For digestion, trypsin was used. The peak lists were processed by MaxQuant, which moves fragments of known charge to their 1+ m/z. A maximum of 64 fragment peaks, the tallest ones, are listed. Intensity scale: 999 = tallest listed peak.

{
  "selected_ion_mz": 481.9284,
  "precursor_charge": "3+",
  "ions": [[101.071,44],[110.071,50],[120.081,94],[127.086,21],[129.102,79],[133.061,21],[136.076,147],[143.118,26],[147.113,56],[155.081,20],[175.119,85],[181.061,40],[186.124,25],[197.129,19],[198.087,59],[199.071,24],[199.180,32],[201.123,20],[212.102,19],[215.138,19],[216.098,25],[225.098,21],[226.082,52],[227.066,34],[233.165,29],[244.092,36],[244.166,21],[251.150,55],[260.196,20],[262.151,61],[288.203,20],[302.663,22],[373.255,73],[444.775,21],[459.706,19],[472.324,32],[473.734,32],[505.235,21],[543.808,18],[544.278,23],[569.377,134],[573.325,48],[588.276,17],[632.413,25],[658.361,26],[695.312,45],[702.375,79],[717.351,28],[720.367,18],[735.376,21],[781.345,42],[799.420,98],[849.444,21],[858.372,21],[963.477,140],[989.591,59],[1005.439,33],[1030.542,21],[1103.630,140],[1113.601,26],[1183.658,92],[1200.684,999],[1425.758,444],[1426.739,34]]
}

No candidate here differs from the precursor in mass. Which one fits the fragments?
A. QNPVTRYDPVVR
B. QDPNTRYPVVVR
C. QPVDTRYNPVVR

Choose B, QDPNTRYPVVVR. Matched b and y ions by option: 3 for A, 10 for B and 3 for C.

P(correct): 99%
Fragment matches: 175.119: y1, 373.255: y3, 472.324: y4, 569.377: y5, 444.775: y7^2+, 989.591: y8, 1103.630: y9, 1200.684: y10, 658.361: y11^2+, 244.092: b2, 543.808: y9-NH3^2+, 1183.658: y10-NH3, 226.082: b2-H2O, 227.066: b2-NH3, 695.312: b6-NH3, 858.372: b7-NH3, 101.071: a1, 216.098: a2, 197.129: PV internal, 212.102: PN internal, 136.076: immonium Y